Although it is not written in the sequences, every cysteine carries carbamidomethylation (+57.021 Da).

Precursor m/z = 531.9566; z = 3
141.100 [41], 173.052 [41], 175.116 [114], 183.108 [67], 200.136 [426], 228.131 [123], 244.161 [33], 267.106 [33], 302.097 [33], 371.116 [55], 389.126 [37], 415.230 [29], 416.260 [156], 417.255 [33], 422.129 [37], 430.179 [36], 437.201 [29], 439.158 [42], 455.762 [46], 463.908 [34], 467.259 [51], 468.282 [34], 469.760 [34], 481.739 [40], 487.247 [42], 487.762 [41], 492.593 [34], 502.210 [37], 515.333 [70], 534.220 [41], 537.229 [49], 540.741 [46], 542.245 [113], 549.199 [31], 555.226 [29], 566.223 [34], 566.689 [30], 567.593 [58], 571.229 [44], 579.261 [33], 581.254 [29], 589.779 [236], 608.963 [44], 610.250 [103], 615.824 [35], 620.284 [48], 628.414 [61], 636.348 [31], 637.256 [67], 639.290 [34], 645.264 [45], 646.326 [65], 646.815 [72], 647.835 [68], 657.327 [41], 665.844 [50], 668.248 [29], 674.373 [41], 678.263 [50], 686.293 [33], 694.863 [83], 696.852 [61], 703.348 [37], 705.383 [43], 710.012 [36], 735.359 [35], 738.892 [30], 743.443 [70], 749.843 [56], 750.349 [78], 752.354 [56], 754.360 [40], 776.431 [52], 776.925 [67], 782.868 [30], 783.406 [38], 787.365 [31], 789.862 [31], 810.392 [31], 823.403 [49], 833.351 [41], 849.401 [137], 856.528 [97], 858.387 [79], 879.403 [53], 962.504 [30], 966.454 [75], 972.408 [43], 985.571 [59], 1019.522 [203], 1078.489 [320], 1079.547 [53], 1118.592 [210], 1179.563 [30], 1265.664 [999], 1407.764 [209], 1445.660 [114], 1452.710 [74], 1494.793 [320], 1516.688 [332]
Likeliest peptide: VSLGDHEIDLVAGIR [99%]
Mods: none; Bonds covered: 9 of 14; Species: Cuniculiplasma divulgatum
Ions assigned: 416.260 y4, 515.333 y5, 628.414 y6, 647.835 y12^2, 738.892 y14-H2O^2, 743.443 y7, 856.528 y8, 966.454 b9, 985.571 y9, 1079.547 b10, 1407.764 y13, 1494.793 y14

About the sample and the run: Sample from Cuniculiplasma divulgatum. Sample details: strain: S5 (JCM 30642T); material: cells; medium: modified DSMZ medium 88. Digestion: trypsin.